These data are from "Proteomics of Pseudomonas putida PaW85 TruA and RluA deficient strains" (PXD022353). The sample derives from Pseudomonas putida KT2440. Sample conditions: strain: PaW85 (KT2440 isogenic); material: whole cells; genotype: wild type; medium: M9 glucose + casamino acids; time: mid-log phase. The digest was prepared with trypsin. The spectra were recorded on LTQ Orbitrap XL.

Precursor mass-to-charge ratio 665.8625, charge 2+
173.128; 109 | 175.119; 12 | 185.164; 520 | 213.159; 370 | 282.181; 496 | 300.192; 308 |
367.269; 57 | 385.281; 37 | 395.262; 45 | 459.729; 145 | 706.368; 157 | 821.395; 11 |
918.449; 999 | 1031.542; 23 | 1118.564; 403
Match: LVSIPDTLMWR
P(correct): 0.99
Formula: C61H99N15O16S
Matched intensity: 94%
Backbone bonds with an ion: 6 of 10
Precursor neutral mass: 1329.710 Da
Residues the ladder does not order: L1-V2, T7-W10
Fragment ions: {"175.119": "y1", "706.368": "y5", "821.395": "y6", "918.449": "y7", "459.729": "y7 2+", "1031.542": "y8", "1118.564": "y9", "213.159": "b2", "300.192": "b3", "282.181": "b3-H2O", "395.262": "b4-H2O", "185.164": "a2"}